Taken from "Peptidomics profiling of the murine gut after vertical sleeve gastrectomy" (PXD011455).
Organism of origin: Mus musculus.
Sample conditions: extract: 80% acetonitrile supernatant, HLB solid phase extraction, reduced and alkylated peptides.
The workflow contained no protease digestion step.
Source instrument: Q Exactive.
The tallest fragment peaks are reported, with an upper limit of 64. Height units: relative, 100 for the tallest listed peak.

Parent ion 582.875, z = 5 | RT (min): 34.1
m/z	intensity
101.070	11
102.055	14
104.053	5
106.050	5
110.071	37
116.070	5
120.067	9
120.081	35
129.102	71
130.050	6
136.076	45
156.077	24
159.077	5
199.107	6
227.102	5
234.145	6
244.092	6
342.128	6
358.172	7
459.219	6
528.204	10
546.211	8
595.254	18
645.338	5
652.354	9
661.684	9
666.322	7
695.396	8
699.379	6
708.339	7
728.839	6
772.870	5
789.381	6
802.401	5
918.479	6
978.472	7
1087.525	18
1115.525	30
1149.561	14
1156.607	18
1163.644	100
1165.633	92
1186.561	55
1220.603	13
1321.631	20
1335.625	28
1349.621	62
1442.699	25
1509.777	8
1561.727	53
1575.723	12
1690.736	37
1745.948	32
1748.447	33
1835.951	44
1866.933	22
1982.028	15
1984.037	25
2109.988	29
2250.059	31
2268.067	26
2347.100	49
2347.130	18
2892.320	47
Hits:
#1 YEERLTWHAYPEDAENKEKESAKS	fairly confident
Calculated mass: 2909.3468 Da; Explained intensity: 34%; Neutral mass: 2909.339 Da
Labelled peaks:
102.055: imm. E
106.050: y1
110.071: imm. H
136.076: imm. Y
234.145: y2
342.128: PED internal
666.322: b10-H2O++
772.870: y14-NH3++
978.472: b7
1087.525: a8
1115.525: b8
1149.561: y10
1186.561: b9
1220.603: y11
1321.631: a10
1335.625: y12
1349.621: b10
1561.727: y14
1575.723: b12
1690.736: b13